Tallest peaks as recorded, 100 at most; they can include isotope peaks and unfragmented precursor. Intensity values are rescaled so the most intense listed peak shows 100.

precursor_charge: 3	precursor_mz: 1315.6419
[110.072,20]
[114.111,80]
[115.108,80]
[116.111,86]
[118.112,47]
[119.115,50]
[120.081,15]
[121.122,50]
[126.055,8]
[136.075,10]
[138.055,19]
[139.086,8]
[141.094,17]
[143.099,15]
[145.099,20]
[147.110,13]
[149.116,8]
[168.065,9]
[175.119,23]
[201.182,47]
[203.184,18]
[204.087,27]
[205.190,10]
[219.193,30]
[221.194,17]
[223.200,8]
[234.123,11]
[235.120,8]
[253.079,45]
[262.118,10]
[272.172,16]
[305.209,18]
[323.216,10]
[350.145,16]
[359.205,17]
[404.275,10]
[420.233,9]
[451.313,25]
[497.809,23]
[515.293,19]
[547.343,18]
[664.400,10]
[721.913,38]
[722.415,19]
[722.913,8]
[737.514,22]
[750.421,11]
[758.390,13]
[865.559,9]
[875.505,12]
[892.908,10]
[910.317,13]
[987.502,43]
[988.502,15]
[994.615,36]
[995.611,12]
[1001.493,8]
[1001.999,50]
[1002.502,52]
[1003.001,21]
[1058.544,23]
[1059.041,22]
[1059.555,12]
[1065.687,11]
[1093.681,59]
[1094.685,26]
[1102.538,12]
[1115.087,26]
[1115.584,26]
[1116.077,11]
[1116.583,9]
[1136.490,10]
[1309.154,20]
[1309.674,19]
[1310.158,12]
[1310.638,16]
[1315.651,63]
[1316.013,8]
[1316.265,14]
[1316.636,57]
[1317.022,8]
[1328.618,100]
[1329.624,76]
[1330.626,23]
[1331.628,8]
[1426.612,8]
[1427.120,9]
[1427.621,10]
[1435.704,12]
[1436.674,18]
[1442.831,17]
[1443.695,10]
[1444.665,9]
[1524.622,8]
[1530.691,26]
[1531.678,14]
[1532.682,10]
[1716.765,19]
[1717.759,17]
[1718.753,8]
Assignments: 175.119 y1+ +R, 272.172 y2+ +P, 359.205 y3+ +S, 515.293 y5+ +GV, 758.390 y7+ +GW, 987.502 y9+ +TQ, 1102.538 y10+ +D, 1328.618 y12+ +PE, 1530.691 y14+ +SD, 1716.765 y15+ +W, 1426.612 y25++, 737.514 b1+ +(itraq8)-K(itraq8), 865.559 b2+ +Q, 994.615 b3+ +E, 497.809 b3++, 1093.681 b4+ +V, 547.343 b4++, 664.400 b6++ +PH, 1442.831 b7+ +D, 721.913 b7++, 750.421 b8++ +G, 1001.999 b12++, 1058.544 b13++ +L, 1115.087 b14++ +L, 1309.154 b17++ +WSD, 1065.687 a4+, 1315.651 precursor+++, 235.120 internal-PH, 350.145 internal-PHD, 110.072 Imm-H, 114.111 reporter ion, 115.108 reporter ion, 116.111 reporter ion, 118.112 reporter ion, 119.115 reporter ion, 121.122 reporter ion, 722.415 b7++ isotope, 722.913 b7++ 2nd isotope, 988.502 y9+ isotope, 995.611 b3+ isotope, 1002.502 b12++ isotope, 1003.001 b12++ 2nd isotope, 1059.041 b13++ isotope, 1094.685 b4+ isotope, 1115.584 b14++ isotope, 1116.077 b14++ 2nd isotope, 1116.583 b14++ 3rd isotope, 1329.624 y12+ isotope, 1330.626 y12+ 2nd isotope, 1331.628 y12+ 3rd isotope, 1427.120 y25++ isotope, 1427.621 y25++ 2nd isotope, 1717.759 y15+ isotope, 1718.753 y15+ 2nd isotope
Suggested sequence: (itraq8)-K(itraq8)QEVPHDGPMC(cam)DLLWSDPEDTQGWGVSPR
Confidence: 0.99
Molecular formula: C158[13C]14H262N46[15N]2O54S2; Monoisotopic mass: 3943.9083 Da; Mass error: -1.1 ppm; Matched intensity: 68%; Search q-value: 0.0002; Source protein: Serine/threonine-protein phosphatase (C7M84_000574, A0A3R7PY34); Precursor neutral mass: 3943.904 Da; Order taken from the database: P5-H6, P9-D12, S16-D17, P18-E19, T21-Q22, G23-W24, G25-V26

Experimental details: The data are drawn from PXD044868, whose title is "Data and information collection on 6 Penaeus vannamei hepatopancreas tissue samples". Organism(s): Penaeus vannamei. Sample details: material: hepatopancreas; treatment: white spot syndrome virus infection; time: 12 h post infection. Digestion protease: trypsin. Spectrometer: Q Exactive HF.